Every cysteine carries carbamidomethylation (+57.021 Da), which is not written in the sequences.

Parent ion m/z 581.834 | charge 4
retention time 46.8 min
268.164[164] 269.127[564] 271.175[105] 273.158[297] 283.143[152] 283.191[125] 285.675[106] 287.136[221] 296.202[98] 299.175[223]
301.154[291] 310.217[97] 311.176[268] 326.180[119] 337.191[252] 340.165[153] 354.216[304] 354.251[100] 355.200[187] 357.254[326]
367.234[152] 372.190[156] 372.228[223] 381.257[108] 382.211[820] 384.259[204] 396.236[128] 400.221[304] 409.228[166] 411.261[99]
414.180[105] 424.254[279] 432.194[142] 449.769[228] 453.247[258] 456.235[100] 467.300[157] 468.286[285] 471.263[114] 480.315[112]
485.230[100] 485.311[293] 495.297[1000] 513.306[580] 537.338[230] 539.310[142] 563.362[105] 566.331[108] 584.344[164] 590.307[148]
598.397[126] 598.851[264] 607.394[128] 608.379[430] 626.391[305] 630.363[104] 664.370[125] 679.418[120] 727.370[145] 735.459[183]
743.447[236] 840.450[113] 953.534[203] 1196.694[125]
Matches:
1. LLGGATIASGGVMPNIHQHLLPK, 0.90
Modifications: none
Calculated mass: 2323.2835 Da
Intensity explained: 37%
Bond coverage: 7 of 22
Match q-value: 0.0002
Protein: Histone H2A (LOC123425799, F2D4K3)
Taxon: Hordeum vulgare
Order taken from the database: L1-T6, A8-V12, P14-H17, H19-L20, L21-K23
Fragment matches:
268.164[164] [?] 269.127[564] [?] 271.175[105] [?] 273.158[297] [?] 283.143[152] [?] 283.191[125] [?] 285.675[106] [?] 287.136[221] [int(GGAT)] 296.202[98] [?] 299.175[223] [int(LGGA)]
301.154[291] [int(SGGV)] 310.217[97] [?] 311.176[268] [?] 326.180[119] [?] 337.191[252] [?] 340.165[153] [?] 354.216[304] [?] 354.251[100] [?] 355.200[187] [?] 357.254[326] [y3+]
367.234[152] [?] 372.190[156] [?] 372.228[223] [?] 381.257[108] [?] 382.211[820] [?] 384.259[204] [?] 396.236[128] [?] 400.221[304] [?] 409.228[166] [?] 411.261[99] [?]
414.180[105] [?] 424.254[279] [?] 432.194[142] [?] 449.769[228] [?] 453.247[258] [?] 456.235[100] [?] 467.300[157] [?] 468.286[285] [?] 471.263[114] [?] 480.315[112] [?]
485.230[100] [?] 485.311[293] [a6+] 495.297[1000] [b6-H2O+] 513.306[580] [b6+] 537.338[230] [?] 539.310[142] [?] 563.362[105] [?] 566.331[108] [?] 584.344[164] [?] 590.307[148] [int(PNIHQ)]
598.397[126] [a7+] 598.851[264] [y10++] 607.394[128] [y5+] 608.379[430] [b7-H2O+] 626.391[305] [b7+] 630.363[104] [?] 664.370[125] [y11++] 679.418[120] [b8-H2O+] 727.370[145] [int(PNIHQH)] 735.459[183] [y6+]
743.447[236] [?] 840.450[113] [?] 953.534[203] [?] 1196.694[125] [y10+]

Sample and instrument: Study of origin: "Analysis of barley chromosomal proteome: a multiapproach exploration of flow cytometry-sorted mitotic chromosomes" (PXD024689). Species of origin: Hordeum vulgare. The study characterises the proteome of barley mitotic metaphase chromosomes purified by flow cytometric sorting, testing several nuclease-assisted protein extraction and peptide fractionation protocols. Enrichment of chromosomal proteins was assessed against the original root-tip homogenate and the chromosome-depleted fraction. Sample conditions: strain: Morex. Digest: trypsin. Acquired on maXis.